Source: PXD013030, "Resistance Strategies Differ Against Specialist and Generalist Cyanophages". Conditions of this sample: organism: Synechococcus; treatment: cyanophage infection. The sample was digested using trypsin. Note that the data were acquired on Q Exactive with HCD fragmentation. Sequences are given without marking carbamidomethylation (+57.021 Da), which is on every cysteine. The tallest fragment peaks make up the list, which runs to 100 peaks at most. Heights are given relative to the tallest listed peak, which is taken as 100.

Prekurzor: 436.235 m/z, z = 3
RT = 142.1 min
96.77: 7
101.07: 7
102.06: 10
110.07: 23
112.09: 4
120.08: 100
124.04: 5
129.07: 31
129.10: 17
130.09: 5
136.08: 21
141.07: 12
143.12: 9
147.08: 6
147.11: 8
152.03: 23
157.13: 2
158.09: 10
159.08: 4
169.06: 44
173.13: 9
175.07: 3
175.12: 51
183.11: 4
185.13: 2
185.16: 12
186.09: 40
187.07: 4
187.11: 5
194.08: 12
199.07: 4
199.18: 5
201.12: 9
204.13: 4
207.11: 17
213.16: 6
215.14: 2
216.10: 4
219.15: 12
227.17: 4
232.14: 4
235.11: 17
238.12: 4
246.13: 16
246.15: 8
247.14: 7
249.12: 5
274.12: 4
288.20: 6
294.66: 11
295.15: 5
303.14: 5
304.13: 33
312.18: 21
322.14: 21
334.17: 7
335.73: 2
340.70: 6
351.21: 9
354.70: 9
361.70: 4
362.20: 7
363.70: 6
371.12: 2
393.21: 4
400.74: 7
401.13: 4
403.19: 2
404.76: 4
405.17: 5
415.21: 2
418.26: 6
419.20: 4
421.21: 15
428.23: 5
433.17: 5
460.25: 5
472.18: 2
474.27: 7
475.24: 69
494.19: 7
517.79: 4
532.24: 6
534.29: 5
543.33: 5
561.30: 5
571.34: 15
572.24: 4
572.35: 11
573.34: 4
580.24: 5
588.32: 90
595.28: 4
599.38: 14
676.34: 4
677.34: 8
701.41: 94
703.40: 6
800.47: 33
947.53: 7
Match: GQSSFVILYHR
Estimated probability: 99%
Modified residues: none
Residues the ladder does not order: G1-Q2
Peak identities: 175.12 = y1, 312.18 = y2, 475.24 = y3, 238.12 = y3++, 588.32 = y4, 294.66 = y4++, 701.41 = y5, 351.21 = y5++, 800.47 = y6, 400.74 = y6++, 947.53 = y7, 474.27 = y7++, 517.79 = y8++, 561.30 = y9++, 186.09 = b2, 295.15 = y2-NH3, 169.06 = b2-NH3, 158.09 = a2, 147.08 = int SS-CO, 175.07 = int SS, 185.16 = int VI-CO, 199.18 = int IL-CO, 207.11 = int SF-CO, 213.16 = int VI, 216.10 = int QS, 219.15 = int FV-CO, 227.17 = int IL, 235.11 = int SF, 247.14 = int FV, 304.13 = int SSF-H2O, 322.14 = int SSF, 334.17 = int SFV, 421.21 = int SSFV, 101.07 = imm Q, 110.07 = imm H, 112.09 = imm R-NH3, 120.08 = imm F, 136.08 = imm Y